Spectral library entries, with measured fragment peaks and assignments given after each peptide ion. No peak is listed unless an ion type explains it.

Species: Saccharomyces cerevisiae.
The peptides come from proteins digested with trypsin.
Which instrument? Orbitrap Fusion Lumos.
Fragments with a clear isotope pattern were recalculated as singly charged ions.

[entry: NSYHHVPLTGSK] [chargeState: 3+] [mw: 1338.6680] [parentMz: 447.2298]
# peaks
m/z:291.167 | h:18 | assignment:y3
m/z:392.214 | h:22 | assignment:y4
m/z:502.206 | h:15 | assignment:b4
m/z:505.299 | h:13 | assignment:y5
m/z:584.344 | h:9 | assignment:y6-H2O
m/z:602.351 | h:100 | assignment:y6
m/z:639.264 | h:25 | assignment:b5
m/z:838.477 | h:17 | assignment:y8
m/z:975.538 | h:13 | assignment:y9
P(correct): 99%

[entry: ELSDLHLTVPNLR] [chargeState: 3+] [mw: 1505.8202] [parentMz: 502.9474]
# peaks
m/z:197.129 | h:26 | assignment:int. VP
m/z:215.139 | h:18 | assignment:a2
m/z:225.124 | h:6 | assignment:b2-H2O
m/z:251.151 | h:10 | assignment:int. LH
m/z:271.177 | h:4 | assignment:y2-NH3
m/z:366.178 | h:3 | assignment:int. DLH
m/z:402.247 | h:8 | assignment:y3
m/z:453.210 | h:10 | assignment:int. SDLH
m/z:482.273 | h:5 | assignment:y4-NH3
m/z:499.300 | h:100 | assignment:y4
m/z:598.368 | h:10 | assignment:y5
m/z:677.326 | h:12 | assignment:b6-H2O
m/z:699.416 | h:36 | assignment:y6
m/z:790.410 | h:8 | assignment:b7-H2O
m/z:812.500 | h:33 | assignment:y7
m/z:891.456 | h:17 | assignment:b8-H2O
m/z:949.559 | h:22 | assignment:y8
m/z:1062.643 | h:7 | assignment:y9
m/z:1177.670 | h:6 | assignment:y10
m/z:1246.695 | h:5 | assignment:y11-H2O
m/z:1264.704 | h:29 | assignment:y11
P(correct): 99%

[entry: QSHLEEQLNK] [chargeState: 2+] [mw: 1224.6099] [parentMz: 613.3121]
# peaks
m/z:261.156 | h:38 | assignment:y2
m/z:335.145 | h:20 | assignment:b3-H2O
m/z:336.132 | h:21 | assignment:b3-NH3
m/z:374.242 | h:22 | assignment:y3
m/z:448.231 | h:21 | assignment:b4-H2O
m/z:449.215 | h:31 | assignment:b4-NH3
m/z:505.768 | h:70 | assignment:y8^2
m/z:604.308 | h:67 | assignment:precursor-H2O^2
m/z:604.801 | h:100 | assignment:precursor-NH3^2
m/z:631.340 | h:15 | assignment:y5
m/z:706.321 | h:17 | assignment:b6-H2O
m/z:760.384 | h:53 | assignment:y6
m/z:835.364 | h:41 | assignment:b7-NH3
m/z:873.470 | h:62 | assignment:y7
m/z:947.466 | h:20 | assignment:b8-H2O
m/z:1010.528 | h:32 | assignment:y8
P(correct): 99%